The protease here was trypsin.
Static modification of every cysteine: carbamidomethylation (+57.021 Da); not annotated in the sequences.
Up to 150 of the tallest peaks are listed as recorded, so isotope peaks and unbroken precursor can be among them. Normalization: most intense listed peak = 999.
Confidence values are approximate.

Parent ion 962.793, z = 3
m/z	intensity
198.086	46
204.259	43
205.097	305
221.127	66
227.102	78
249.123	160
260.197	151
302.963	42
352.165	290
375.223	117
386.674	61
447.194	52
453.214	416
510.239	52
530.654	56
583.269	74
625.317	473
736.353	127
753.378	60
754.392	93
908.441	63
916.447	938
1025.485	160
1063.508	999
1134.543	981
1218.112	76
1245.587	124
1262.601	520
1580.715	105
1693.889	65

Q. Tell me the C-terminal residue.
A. Lysine (K)

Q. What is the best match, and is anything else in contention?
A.
- GFFTPELNESALNGFQAFYQSYDLK | 99%

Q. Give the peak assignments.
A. 205.097 [b2] | 221.127 [internal FT-CO] | 227.102 [internal PE] | 249.123 [internal FT] | 260.197 [y2] | 352.165 [b3] | 375.223 [y3] | 453.214 [b4] | 583.269 [internal PELNE] | 625.317 [y5] | 736.353 [y6-NH3] | 753.378 [y6] | 916.447 [y7] | 1063.508 [y8] | 1134.543 [y9] | 1245.587 [y10-NH3] | 1262.601 [y10]

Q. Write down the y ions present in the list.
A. y2, y3, y5, y6, y7, y8, y9 and y10.

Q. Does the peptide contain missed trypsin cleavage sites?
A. Missed cleavages: none.